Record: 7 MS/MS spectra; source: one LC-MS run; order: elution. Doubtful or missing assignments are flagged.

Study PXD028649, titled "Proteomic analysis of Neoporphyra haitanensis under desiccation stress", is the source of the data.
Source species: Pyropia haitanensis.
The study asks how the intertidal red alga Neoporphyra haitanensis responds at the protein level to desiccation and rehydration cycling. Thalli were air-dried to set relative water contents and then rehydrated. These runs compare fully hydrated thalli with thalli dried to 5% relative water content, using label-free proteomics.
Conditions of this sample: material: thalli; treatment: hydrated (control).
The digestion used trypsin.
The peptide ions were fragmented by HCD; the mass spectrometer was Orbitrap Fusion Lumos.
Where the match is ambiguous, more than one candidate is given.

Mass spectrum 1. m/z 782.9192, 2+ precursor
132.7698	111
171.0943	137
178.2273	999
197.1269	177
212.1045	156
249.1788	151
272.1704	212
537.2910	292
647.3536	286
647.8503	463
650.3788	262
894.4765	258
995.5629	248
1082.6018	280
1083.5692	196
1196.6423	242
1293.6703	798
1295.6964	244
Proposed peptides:
#1 SALPNATIM[Oxidation]LHQPR (good, 90%)
Mods: oxidation on M9
Annotation: 272.1704 [y2+], 537.2910 [y4+], 650.3788 [y5+], 1082.6018 [y9+], 1196.6423 [y10+], 647.3536 [y11++], 1293.6703 [b12+]

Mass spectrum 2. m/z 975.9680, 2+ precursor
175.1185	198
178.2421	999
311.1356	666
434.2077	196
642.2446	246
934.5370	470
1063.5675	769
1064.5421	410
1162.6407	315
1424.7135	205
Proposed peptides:
#1 [Gln->pyro-Glu]-QAQSEDFVEYQQQVLR (good, 90%)
Mods: cyclisation to pyroglutamate on the N-terminus
Annotation: 175.1185 [y1+], 1063.5675 [y8+], 1162.6407 [y9+], 1424.7135 [y11+], 311.1356 [b3+], 642.2446 [b6+]

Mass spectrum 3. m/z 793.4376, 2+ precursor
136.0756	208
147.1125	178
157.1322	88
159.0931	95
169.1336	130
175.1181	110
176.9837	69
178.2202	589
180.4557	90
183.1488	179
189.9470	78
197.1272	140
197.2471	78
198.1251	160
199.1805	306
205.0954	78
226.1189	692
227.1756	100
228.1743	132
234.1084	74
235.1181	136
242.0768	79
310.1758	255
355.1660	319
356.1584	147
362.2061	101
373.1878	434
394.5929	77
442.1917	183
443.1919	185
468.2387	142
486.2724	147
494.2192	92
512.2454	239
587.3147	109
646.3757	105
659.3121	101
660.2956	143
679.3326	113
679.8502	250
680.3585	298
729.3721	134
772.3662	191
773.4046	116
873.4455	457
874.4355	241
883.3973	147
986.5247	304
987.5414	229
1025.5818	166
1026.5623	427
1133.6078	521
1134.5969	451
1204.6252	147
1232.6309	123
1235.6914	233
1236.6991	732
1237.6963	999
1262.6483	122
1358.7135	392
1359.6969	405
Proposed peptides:
#1 KVPQFITLFSDYK (firm, 99%)
Mods: none
Annotation: 147.1125 [y1+], 310.1758 [y2+], 512.2454 [y4+], 659.3121 [y5+], 873.4455 [y7+], 986.5247 [y8+], 1133.6078 [y9+], 1358.7135 [y11+], 679.8502 [y11++], 228.1743 [b2+], 494.2192 [y4-H2O+], 373.1878 [int(PQF)], 486.2724 [int(PQFI)], 136.0756 [imm Y]

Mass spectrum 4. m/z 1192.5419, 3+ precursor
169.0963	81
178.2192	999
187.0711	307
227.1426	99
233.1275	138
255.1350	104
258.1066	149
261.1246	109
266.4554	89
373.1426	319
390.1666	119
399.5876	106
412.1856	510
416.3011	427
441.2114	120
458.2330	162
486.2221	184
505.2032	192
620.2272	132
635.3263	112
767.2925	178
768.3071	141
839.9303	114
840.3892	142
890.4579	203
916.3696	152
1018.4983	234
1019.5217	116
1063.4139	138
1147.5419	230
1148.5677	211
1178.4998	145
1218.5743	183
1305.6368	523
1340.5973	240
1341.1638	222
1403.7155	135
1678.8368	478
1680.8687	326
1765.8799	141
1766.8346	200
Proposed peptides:
#1 GEADLPAGADPYEDFDFSPYLSAEQTEEDLRK (good, 90%)
Mods: none
Annotation: 416.3011 [y3+], 890.4579 [y7+], 1018.4983 [y8+], 1147.5419 [y9+], 1218.5743 [y10+], 1305.6368 [y11+], 1678.8368 [y14+], 839.9303 [y14++], 1765.8799 [y15+], 187.0711 [b2+], 258.1066 [b3+], 373.1426 [b4+], 486.2221 [b5+], 390.1666 [int(PYE)], 412.1856 [int(PAGAD)], 767.2925 [int(PYEDFD)]

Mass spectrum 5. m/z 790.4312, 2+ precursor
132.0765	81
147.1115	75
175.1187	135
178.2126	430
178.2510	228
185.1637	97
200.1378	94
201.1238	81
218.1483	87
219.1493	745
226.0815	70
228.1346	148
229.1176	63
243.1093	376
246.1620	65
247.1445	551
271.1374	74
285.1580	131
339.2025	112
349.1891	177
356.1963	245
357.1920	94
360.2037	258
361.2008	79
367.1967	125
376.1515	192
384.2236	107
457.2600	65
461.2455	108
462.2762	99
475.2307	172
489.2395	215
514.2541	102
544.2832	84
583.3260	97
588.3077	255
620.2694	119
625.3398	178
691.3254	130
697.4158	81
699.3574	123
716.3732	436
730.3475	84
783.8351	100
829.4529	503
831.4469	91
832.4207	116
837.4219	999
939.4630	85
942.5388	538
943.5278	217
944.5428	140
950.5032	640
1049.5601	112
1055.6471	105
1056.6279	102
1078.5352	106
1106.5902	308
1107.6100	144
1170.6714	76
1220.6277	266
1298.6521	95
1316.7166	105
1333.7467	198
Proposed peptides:
#1 FVLNGVLPDYIMAK (firm, 99%)
Mods: none
Annotation: 147.1115 [y1+], 218.1483 [y2+], 349.1891 [y3+], 462.2762 [y4+], 625.3398 [y5+], 837.4219 [y7+], 950.5032 [y8+], 1049.5601 [y9+], 1106.5902 [y10+], 1220.6277 [y11+], 247.1445 [b2+], 200.1378 [y2-H2O+], 201.1238 [y2-NH3+], 1316.7166 [y12-NH3+], 219.1493 [a2+], 271.1374 [int(NGV)], 285.1580 [int(LNG)], 376.1515 [int(PDY)], 384.2236 [int(VLNG)]

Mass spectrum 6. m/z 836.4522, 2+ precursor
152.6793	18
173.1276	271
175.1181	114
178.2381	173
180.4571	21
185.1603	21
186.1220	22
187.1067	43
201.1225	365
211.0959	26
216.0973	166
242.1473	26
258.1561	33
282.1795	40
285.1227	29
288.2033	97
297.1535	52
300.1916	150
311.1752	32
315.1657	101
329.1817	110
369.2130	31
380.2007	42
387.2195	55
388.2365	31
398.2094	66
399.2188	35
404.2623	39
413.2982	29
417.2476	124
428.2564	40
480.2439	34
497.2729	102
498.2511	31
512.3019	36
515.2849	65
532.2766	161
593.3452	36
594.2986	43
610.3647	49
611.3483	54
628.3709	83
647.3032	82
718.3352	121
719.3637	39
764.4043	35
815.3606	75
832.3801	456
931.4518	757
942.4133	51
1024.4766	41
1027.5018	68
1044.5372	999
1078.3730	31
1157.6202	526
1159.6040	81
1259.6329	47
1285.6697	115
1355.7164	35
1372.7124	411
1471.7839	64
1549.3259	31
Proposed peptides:
#1 SLVSQIIVNADDELR (firm, 99%)
Mods: none
Annotation: 175.1181 [y1+], 288.2033 [y2+], 417.2476 [y3+], 532.2766 [y4+], 647.3032 [y5+], 718.3352 [y6+], 832.3801 [y7+], 931.4518 [y8+], 1044.5372 [y9+], 1157.6202 [y10+], 1285.6697 [y11+], 1372.7124 [y12+], 1471.7839 [y13+], 201.1225 [b2+], 300.1916 [b3+], 387.2195 [b4+], 515.2849 [b5+], 628.3709 [b6+], 815.3606 [y7-NH3+], 1027.5018 [y9-NH3+], 282.1795 [b3-H2O+], 369.2130 [b4-H2O+], 497.2729 [b5-H2O+], 498.2511 [b5-NH3+], 610.3647 [b6-H2O+], 611.3483 [b6-NH3+], 173.1276 [a2+], 187.1067 [int(VS)], 216.0973 [int(SQ)], 311.1752 [int(SQI-H2O)], 315.1657 [int(VSQ)], 329.1817 [int(SQI)]

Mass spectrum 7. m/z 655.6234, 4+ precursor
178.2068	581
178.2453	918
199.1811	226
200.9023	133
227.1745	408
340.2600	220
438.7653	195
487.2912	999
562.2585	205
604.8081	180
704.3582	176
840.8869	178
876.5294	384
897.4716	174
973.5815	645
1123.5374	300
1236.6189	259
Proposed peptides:
#1 LLLAPGEEDEKPAGLIPPLTFGLTK (tentative, 60%)
Annotation: 876.5294 [y8+], 438.7653 [y8++], 973.5815 [y9+], 487.2912 [y9++], 227.1745 [b2+], 340.2600 [b3+], 199.1811 [a2+]